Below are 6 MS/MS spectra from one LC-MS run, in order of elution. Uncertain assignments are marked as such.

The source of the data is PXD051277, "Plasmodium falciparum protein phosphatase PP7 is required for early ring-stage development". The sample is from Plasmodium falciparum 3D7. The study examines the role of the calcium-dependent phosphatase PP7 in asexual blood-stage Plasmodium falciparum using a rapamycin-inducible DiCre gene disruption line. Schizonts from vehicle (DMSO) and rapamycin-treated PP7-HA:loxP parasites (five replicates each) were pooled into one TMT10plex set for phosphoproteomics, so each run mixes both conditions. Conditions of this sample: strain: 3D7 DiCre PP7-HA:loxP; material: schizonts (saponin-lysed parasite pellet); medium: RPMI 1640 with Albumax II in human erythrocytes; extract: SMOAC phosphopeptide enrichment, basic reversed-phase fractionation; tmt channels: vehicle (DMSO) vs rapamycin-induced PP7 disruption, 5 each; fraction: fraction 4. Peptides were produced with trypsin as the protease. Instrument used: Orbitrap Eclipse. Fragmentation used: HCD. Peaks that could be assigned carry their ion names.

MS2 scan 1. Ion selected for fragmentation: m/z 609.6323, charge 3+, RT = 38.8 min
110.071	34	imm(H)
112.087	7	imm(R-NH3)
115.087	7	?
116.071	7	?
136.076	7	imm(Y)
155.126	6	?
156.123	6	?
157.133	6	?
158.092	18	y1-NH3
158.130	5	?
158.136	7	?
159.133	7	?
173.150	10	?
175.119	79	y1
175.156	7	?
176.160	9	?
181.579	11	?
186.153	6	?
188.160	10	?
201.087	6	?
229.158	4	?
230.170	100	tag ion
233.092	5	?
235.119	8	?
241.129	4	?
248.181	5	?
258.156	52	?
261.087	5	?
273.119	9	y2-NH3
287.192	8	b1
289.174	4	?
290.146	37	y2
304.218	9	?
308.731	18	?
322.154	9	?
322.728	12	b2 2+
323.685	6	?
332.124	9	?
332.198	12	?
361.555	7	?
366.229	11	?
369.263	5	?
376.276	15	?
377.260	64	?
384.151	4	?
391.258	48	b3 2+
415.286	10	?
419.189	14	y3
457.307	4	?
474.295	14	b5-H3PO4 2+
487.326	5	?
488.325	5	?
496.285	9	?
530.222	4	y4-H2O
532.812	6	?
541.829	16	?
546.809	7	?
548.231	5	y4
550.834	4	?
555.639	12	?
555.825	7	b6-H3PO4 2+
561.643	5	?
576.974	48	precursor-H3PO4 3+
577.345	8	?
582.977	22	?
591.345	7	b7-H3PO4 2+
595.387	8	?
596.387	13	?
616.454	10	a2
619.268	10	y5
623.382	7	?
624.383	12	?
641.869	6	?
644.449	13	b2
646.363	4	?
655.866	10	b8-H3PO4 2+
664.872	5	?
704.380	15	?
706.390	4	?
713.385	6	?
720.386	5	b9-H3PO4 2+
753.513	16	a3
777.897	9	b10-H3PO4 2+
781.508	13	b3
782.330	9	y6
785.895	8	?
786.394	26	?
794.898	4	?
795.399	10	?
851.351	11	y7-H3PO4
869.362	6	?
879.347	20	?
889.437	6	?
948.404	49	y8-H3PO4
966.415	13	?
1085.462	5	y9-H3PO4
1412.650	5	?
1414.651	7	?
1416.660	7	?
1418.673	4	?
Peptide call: (tmt)-GK(tmt)HPS(ph)YAEEDR
Confidence: 0.99
Modifications: a TMT 6/10/11-plex tag on the N-terminus, a TMT 6/10/11-plex tag on K2 and phosphorylation on S5 | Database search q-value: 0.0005 | Protein's organism: Plasmodium falciparum

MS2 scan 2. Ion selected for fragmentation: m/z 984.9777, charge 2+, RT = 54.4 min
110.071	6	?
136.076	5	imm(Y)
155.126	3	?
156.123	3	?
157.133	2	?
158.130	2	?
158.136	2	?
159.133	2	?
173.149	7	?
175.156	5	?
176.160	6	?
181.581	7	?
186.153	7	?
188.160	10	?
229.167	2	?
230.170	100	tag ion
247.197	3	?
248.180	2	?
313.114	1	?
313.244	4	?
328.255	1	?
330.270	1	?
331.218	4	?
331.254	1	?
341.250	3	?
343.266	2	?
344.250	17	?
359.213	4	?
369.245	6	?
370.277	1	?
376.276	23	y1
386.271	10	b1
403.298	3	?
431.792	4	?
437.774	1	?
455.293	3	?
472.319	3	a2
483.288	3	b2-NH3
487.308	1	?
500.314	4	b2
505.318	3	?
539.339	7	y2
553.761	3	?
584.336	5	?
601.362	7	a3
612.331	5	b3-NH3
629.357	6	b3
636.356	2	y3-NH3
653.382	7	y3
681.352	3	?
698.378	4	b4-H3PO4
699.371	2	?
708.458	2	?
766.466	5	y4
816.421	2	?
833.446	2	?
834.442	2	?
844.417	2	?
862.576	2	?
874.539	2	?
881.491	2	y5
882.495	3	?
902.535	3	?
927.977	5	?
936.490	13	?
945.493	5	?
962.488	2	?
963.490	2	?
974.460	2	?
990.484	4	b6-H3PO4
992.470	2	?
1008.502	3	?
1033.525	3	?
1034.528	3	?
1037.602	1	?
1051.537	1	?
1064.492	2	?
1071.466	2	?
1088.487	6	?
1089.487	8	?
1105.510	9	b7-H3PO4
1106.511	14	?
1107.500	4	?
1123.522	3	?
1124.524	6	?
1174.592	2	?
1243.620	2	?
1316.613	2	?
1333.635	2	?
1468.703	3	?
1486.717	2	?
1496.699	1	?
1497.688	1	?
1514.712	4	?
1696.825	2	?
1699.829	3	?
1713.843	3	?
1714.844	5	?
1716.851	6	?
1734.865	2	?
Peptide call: (tmt)-RNES(ph)YEDINYK(tmt)
Confidence: 0.99
Modifications: a TMT 6/10/11-plex tag on the N-terminus, phosphorylation on S4 and a TMT 6/10/11-plex tag on K11 | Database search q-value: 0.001 | Protein's organism: Plasmodium falciparum

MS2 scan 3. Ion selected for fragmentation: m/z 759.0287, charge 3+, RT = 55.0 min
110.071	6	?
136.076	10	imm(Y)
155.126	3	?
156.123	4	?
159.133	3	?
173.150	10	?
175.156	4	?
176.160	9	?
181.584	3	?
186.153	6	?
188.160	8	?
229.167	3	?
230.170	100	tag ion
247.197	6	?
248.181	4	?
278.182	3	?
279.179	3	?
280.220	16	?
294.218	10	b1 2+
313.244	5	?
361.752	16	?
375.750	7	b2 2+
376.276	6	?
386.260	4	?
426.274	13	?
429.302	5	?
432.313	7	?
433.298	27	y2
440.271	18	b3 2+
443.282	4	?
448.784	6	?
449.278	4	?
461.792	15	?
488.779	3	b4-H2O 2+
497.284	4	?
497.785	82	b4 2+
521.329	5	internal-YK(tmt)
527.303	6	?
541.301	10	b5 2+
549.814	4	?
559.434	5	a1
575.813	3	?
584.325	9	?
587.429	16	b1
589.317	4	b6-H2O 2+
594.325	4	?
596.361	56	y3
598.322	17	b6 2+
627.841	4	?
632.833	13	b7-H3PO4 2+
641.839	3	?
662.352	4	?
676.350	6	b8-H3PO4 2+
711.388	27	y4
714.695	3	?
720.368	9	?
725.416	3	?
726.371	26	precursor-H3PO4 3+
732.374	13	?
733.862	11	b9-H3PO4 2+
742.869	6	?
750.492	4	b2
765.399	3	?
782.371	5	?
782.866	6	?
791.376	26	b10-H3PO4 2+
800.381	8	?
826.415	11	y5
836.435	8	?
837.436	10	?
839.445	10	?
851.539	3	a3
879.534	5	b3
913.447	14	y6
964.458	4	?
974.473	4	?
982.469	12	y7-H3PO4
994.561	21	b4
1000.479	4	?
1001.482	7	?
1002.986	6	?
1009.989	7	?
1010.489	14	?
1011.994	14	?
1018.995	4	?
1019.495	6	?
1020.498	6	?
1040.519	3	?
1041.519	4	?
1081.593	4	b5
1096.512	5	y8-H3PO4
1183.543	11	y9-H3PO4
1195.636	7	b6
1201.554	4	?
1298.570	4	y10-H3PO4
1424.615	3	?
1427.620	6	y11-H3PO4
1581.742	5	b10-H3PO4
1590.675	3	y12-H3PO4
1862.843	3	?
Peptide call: (tmt)-K(tmt)YEDSNS(ph)SDDYK(tmt)G
Confidence: 0.95
Modifications: a TMT 6/10/11-plex tag on the N-terminus, a TMT 6/10/11-plex tag on K1, phosphorylation on S7 and a TMT 6/10/11-plex tag on K12 | Protein's organism: Plasmodium falciparum

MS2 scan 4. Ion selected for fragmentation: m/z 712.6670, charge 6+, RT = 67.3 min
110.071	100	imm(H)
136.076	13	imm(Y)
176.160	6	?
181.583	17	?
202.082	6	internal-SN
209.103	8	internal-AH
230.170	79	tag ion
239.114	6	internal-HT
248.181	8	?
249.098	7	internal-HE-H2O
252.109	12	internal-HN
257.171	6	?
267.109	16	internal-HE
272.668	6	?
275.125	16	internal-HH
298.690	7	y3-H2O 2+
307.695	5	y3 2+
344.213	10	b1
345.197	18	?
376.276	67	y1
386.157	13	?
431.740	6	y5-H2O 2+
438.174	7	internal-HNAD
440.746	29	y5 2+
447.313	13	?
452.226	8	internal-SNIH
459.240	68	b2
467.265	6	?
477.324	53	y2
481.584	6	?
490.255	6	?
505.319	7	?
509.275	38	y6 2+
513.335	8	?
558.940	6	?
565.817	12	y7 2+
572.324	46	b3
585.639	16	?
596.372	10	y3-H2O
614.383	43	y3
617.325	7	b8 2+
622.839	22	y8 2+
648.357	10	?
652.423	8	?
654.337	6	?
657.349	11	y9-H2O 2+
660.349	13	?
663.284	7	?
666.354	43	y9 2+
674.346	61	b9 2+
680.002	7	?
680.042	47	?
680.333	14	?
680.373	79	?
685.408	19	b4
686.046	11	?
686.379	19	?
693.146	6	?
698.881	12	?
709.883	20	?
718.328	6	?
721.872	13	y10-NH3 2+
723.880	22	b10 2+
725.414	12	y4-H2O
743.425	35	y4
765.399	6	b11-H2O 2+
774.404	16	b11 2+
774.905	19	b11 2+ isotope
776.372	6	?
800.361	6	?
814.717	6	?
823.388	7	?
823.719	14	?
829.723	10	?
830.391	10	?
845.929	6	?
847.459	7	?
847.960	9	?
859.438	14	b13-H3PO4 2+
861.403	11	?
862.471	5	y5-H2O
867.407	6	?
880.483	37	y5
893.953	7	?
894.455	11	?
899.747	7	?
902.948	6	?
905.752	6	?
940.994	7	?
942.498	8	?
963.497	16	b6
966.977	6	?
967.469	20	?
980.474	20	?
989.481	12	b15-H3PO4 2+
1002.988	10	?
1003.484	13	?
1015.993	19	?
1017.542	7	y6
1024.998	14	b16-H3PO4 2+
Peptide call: (tmt)-NDIIYDRNNVTTS(ph)MEAHNADNNQSNIHHEHTK(tmt)
Confidence: 0.65
Other contenders: (tmt)-NDIIYDRNNVTT(ph)SMEAHNADNNQSNIHHEHTK(tmt) - 0.20; (tmt)-NDIIYDRNNVT(ph)TSMEAHNADNNQSNIHHEHTK(tmt) - 0.15
Localization is not certain.
Protein's organism: Plasmodium falciparum

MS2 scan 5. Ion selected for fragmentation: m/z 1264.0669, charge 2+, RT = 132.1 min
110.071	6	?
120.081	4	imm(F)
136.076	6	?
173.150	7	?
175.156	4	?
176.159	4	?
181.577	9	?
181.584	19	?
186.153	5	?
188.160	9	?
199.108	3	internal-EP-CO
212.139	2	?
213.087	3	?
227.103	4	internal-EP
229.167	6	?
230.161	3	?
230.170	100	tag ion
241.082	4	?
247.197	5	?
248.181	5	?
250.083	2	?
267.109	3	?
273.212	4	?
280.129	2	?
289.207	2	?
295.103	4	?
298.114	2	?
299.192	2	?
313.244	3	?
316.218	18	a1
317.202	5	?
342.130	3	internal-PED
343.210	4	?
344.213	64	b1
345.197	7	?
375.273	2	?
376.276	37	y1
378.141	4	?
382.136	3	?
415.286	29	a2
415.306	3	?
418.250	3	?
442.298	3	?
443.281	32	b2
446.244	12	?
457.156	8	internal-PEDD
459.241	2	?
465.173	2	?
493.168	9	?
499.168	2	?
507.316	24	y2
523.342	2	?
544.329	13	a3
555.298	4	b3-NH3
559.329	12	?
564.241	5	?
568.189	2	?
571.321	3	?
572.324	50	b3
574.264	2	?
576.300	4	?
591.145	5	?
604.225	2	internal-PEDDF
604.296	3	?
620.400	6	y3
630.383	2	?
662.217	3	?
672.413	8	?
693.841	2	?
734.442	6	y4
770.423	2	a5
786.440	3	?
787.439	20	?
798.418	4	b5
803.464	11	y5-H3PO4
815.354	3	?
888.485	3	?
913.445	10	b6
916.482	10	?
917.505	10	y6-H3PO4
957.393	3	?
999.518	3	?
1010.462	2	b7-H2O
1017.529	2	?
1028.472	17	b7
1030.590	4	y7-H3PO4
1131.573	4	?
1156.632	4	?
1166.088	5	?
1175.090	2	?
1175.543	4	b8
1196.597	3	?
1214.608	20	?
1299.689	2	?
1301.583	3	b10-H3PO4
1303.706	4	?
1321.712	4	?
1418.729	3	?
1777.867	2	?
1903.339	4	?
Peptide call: (tmt)-NVEPEDDFGS(ph)LNS(ph)NIMK(tmt)
Confidence: 0.99
Modifications: a TMT 6/10/11-plex tag on the N-terminus, phosphorylation on S10, phosphorylation on S13 and a TMT 6/10/11-plex tag on K17 | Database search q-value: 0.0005 | Protein's organism: Plasmodium falciparum

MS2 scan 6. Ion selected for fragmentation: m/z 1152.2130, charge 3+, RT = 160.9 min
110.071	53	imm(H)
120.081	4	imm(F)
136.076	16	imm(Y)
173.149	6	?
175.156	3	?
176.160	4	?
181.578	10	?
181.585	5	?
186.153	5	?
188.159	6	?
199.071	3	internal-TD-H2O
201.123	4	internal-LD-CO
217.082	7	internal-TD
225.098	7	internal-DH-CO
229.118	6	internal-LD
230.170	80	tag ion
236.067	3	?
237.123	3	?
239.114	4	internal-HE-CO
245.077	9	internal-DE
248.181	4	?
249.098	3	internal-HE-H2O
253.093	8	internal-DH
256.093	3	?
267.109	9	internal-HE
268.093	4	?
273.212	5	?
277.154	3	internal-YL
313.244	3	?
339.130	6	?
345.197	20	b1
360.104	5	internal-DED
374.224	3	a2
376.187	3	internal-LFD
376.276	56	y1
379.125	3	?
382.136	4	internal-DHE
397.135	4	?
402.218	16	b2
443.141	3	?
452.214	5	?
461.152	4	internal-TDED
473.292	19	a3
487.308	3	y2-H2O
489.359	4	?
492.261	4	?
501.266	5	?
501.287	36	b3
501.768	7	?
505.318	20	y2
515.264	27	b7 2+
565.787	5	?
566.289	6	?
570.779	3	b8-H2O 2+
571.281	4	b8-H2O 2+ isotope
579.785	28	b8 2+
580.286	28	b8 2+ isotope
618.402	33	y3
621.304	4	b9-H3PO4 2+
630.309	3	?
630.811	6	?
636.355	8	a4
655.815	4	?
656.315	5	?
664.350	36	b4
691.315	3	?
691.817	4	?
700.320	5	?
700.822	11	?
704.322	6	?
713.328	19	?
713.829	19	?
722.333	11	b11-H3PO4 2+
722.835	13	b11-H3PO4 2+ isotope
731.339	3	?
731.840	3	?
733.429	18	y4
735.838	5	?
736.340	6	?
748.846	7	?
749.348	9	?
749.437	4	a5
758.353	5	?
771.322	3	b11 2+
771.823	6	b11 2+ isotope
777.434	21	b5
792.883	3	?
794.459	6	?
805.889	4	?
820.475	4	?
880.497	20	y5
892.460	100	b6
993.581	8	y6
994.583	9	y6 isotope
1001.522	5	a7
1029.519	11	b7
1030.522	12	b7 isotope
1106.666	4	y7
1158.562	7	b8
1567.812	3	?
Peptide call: (tmt)-DGVYLDHET(ph)SDALYTDEDLLFDLEK(tmt)
Confidence: 0.55
Other contenders: (tmt)-DGVYLDHETS(ph)DALYTDEDLLFDLEK(tmt) - 0.35
Localization is not certain.
Protein's organism: Plasmodium falciparum